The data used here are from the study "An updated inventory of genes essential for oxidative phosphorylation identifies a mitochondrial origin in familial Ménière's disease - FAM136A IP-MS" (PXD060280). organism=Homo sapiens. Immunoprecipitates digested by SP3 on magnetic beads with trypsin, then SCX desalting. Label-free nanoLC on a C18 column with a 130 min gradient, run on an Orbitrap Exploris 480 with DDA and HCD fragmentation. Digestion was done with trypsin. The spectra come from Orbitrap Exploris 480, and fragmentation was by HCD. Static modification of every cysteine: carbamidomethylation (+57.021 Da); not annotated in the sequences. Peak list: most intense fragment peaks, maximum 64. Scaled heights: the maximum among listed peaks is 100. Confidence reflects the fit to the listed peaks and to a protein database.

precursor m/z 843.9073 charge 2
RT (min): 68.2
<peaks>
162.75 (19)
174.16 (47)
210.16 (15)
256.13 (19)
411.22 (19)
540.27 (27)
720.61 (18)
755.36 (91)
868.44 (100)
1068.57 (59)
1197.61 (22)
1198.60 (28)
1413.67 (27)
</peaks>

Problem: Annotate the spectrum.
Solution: {"b3-H2O": 256.13, "y3": 411.22, "y4": 540.27, "y6": 755.36, "y7": 868.44, "y9": 1068.57, "y10": 1197.61, "y10 iso1": 1198.60, "y12": 1413.67}

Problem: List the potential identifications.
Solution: VSSSEESIISQETYK
Conf.: very high

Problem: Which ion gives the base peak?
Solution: The ion at m/z 868.44 is y7, corresponding to the last 7 residues (ISQETYK), charge 1+.

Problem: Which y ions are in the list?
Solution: y3, y4, y6, y7, y9, y10 and y12.